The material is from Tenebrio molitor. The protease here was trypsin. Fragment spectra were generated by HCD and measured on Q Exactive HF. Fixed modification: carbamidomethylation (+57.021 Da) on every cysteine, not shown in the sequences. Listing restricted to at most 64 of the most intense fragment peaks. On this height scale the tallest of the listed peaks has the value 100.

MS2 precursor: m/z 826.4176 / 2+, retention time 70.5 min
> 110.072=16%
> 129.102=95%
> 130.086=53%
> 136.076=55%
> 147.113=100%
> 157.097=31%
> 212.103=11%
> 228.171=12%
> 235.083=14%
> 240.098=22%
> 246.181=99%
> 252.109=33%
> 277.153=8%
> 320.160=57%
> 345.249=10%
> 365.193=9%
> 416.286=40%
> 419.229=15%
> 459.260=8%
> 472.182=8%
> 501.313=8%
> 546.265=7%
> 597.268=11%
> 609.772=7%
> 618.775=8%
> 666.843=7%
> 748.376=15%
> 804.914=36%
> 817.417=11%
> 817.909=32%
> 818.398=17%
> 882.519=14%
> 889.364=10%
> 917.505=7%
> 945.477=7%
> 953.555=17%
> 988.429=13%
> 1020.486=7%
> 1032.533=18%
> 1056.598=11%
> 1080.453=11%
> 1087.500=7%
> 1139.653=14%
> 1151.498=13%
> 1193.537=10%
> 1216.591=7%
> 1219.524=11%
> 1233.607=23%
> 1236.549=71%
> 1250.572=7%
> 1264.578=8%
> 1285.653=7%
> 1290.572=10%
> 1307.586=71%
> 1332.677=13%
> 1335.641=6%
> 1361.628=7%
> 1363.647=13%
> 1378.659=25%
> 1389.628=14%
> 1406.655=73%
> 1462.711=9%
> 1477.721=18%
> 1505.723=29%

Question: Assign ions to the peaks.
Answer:
ion	m/z
y1 +K	147.113
y2 +V	246.181
y3 +V	345.249
y4 +A	416.286
y8	917.505
y8^2+	459.260
y9 +D	1032.533
y11 +NS	1233.607
y12 +V	1332.677
y12^2+	666.843
y13^2+ +Y	748.376
b1 +(+43.01)-I	157.097
b2 +Y	320.160
b3 +V	419.229
b10	1236.549
b10^2+	618.775
b11 +A	1307.586
b12 +V	1406.655
b13 +V	1505.723
y1-NH3	130.086
y2-H2O	228.171
y11-NH3	1216.591
y13-H2O	1477.721
b10-NH3	1219.524
b10-H2O^2+	609.772
b12-NH3	1389.628
a1	129.102
a12	1378.659
p-H2O^2+	817.417
p-NH3^2+	817.909
Imm-Y	136.076

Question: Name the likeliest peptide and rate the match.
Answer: {"(+43.01)-IYVNSDRETDAVVK": "85%"}

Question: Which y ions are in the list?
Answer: y1, y2, y3, y4, y8, y9, y11, y12 and y13.

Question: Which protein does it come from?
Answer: Hexamerin 2 (Q95PI7), residues 506 to 519 (not unique: other genes encoding it, 2).

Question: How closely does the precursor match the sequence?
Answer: The theoretical value, m/z 826.4179, yields a relative error of -0.4 ppm.